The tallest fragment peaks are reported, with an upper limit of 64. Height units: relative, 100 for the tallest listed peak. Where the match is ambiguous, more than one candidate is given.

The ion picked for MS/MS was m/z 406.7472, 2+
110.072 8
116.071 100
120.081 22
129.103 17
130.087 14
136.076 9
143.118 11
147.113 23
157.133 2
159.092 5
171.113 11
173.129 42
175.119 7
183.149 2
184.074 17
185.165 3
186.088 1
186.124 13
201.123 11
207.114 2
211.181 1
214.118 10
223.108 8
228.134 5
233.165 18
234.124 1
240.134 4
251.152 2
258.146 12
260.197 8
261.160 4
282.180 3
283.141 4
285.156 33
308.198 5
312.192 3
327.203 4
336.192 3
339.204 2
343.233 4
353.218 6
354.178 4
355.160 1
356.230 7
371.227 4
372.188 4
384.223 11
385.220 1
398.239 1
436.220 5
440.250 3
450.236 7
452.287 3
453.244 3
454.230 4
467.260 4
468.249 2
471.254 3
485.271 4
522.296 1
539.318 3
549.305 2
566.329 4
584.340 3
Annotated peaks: 116.071 [y1]; 173.129 [a2]; 201.123 [b2]; 240.134 [b3-18]; 258.146 [b3]; 285.156 [int(GIN)]; 327.203 [int(INV)]; 343.233 [a4]; 353.218 [b4-18]; 371.227 [b4]; 384.223 [int(GINV)]; 398.239 [parent-17^2+]; 467.260 [b5-18]; 468.249 [b5-17]; 485.271 [b5]; 566.329 [b6-18]; 584.340 [b6]
First choice: SIGINVIP
Probability: 0.99
Other possibilities: n/a
Monoisotopic mass: 811.4804 Da | Matched intensity: 46% | Backbone bonds with an ion: 6 of 7 | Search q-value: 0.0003 | Taxon: Neurospora crassa | Neutral mass: 811.480 Da | Order taken from the database: S1-I2

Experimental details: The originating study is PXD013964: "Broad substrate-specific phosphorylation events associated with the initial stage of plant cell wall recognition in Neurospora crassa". Sample: Neurospora crassa. The sample: strain: FGSC 2489; genotype: wild type; medium: Vogel's salts, pre-grown on 2% sucrose; treatment: D-galacturonic acid + L-rhamnose; dose: 1 mM each; time: 2 minute. Peptides were generated by digestion with trypsin. Run on Q Exactive.